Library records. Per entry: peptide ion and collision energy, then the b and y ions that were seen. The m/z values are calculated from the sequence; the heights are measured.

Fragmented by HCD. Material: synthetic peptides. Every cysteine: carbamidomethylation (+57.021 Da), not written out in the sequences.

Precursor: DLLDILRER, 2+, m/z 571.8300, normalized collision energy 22
175.119	17	y1
229.118	8	b2
304.162	2	y2
342.202	4	b3
343.719	73	y5²⁺
401.233	4	y6²⁺
457.229	3	b4
457.775	5	y7²⁺
514.317	100	y8²⁺
683.397	1	b6
686.431	2	y5
801.458	2	y6
839.499	1	b7
968.541	11	b8

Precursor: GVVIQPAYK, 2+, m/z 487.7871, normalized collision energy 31
147.113	16	y1
157.097	42	b2
256.166	37	b3
310.176	12	y2
360.208	5	y6²⁺
369.250	3	b4
381.213	6	y3
409.742	6	y7²⁺
478.266	100	y4
606.325	34	y5
719.409	60	y6
818.477	57	y7

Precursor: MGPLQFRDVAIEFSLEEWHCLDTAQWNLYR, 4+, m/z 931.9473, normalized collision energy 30
175.119	46	y1
286.122	26	b3
338.182	23	y2
451.266	24	y3
473.234	28	b8²⁺
522.768	48	b9²⁺
558.287	93	b10²⁺
565.309	59	y4
614.829	39	b11²⁺
679.350	88	b12²⁺
751.389	82	y5
788.870	46	y12²⁺
830.434	34	b7
879.447	83	y6
881.910	37	y13²⁺
917.464	34	b16²⁺
946.431	33	y14²⁺
950.484	39	y7
1010.952	55	y15²⁺
1044.530	28	b9
1051.532	57	y8
1067.494	71	y16²⁺
1111.010	72	y17²⁺
1115.567	100	b10
1184.544	81	y18²⁺
1228.651	48	b11
1249.066	55	y19²⁺
1357.693	44	b12
1439.674	41	y11

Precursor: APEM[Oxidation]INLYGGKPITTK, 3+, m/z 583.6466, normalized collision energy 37
147.113	20	y1
169.097	17	b2
175.108	1	y3²⁺
248.160	17	y2
280.176	5	y5²⁺
298.140	7	b3
344.224	1	y6²⁺
349.208	31	y3
372.734	2	y7²⁺
401.245	9	y8²⁺
445.175	13	b4
462.292	5	y4
482.777	13	y9²⁺
539.319	4	y10²⁺
558.259	10	b5
559.345	100	y5
596.340	5	y11²⁺
652.882	4	y12²⁺
672.302	25	b6
687.440	5	y6
726.400	2	y13²⁺
744.461	10	y7
785.386	11	b7
790.921	2	y14²⁺
801.483	73	y8
964.546	35	y9
1077.630	7	y10
1191.673	7	y11
1304.757	3	y12

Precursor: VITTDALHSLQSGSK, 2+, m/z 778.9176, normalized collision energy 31
147.113	19	y1
213.160	60	b2
234.145	8	y2
291.166	17	y3
314.207	12	b3
378.198	29	y4
422.220	9	y8²⁺
506.257	13	y5
514.280	8	y10²⁺
571.794	10	y11²⁺
601.319	17	b6
619.341	20	y6
622.318	27	y12²⁺
672.841	100	y13²⁺
706.373	69	y7
714.403	4	b7
729.383	32	y14²⁺
843.432	100	y8
851.462	10	b8
938.494	7	b9
956.516	43	y9
1027.553	33	y10
1051.578	5	b10
1142.580	31	y11
1179.637	7	b11
1243.628	35	y12
1344.675	76	y13
1457.759	5	y14

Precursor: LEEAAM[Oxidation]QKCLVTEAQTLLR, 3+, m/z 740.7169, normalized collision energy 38
175.119	53	y1
243.134	50	b2
288.203	14	y2
372.177	13	b3
401.287	5	y3
502.335	17	y4
630.393	20	y5
701.430	49	y6
716.403	6	y12²⁺
830.473	33	y7
889.469	6	y15²⁺
931.521	100	y8
1030.589	39	y9
1077.470	7	b9
1143.673	14	y10
1303.704	28	y11

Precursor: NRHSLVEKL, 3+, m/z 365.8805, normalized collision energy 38
132.102	38	y1
204.609	50	b3²⁺
248.125	64	b4²⁺
260.197	45	y2
271.151	100	b2
304.667	18	b5²⁺
354.201	6	b6²⁺
389.239	10	y3
408.210	84	b3
488.308	7	y4
495.242	94	b4
608.326	73	b5
707.395	13	b6
836.437	7	b7

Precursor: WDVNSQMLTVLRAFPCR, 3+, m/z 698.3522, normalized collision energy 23
175.119	2	y1
302.114	61	b2
401.182	19	b3
403.708	2	y6²⁺
432.202	2	y3
460.250	5	y7²⁺
509.784	7	y8²⁺
515.225	7	b4
560.308	18	y9²⁺
602.257	2	b5
616.850	14	y10²⁺
682.370	28	y11²⁺
746.400	27	y12²⁺
789.916	46	y13²⁺
846.937	96	y14²⁺
896.471	100	y15²⁺
953.985	48	y16²⁺
959.969	4	b16²⁺

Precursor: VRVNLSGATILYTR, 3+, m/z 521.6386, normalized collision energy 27
175.119	4	y1
235.148	1	b4²⁺
256.177	1	b2
276.167	7	y2
276.661	4	y4²⁺
291.690	2	b5²⁺
333.203	3	y5²⁺
335.206	3	b6²⁺
363.716	2	b7²⁺
383.727	2	y6²⁺
399.235	5	b8²⁺
439.230	54	y3
449.759	12	b9²⁺
469.288	9	b4
506.301	2	b10²⁺
552.314	100	y4
562.843	1	b11²⁺
582.372	16	b5
665.398	31	y5
669.404	11	b6
726.426	23	b7
766.446	24	y6
797.463	25	b8
837.483	3	y7
894.504	12	y8
898.510	25	b9
981.536	2	y9
1011.595	10	b10
1124.679	1	b11

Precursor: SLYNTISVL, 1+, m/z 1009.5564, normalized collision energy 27
478.230	16	b4
579.277	100	b5
692.361	49	b6
779.393	20	b7
878.462	17	b8

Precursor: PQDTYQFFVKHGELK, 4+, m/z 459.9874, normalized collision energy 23
147.113	6	y1
226.119	5	b2
260.197	13	y2
341.146	15	b3
368.878	5	y9³⁺
405.745	12	y7²⁺
442.193	56	b4
479.279	42	y8²⁺
552.814	100	y9²⁺
583.320	8	y5
605.257	23	b5
616.843	24	y10²⁺
733.315	14	b6
810.483	4	y7

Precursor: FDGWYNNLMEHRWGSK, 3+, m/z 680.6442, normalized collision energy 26
147.113	1	y1
234.145	1	y2
263.103	26	b2
291.166	1	y3
320.124	11	b3
385.706	1	y6²⁺
477.246	3	y4
506.203	5	b4
515.748	2	y8²⁺
572.290	3	y9²⁺
629.311	4	y10²⁺
633.347	3	y5
686.333	26	y11²⁺
767.865	91	y12²⁺
770.406	4	y6
860.904	18	y13²⁺
889.415	100	y14²⁺
899.448	4	y7
946.928	48	y15²⁺
947.410	43	b15²⁺
1030.489	4	y8

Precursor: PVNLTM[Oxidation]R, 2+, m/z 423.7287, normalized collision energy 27
175.119	3	y1
197.128	36	b2
311.171	16	b3
322.154	2	y2
325.668	1	y5²⁺
375.202	1	y6²⁺
423.202	13	y3
525.303	1	b5
536.286	12	y4
650.329	100	y5
749.397	33	y6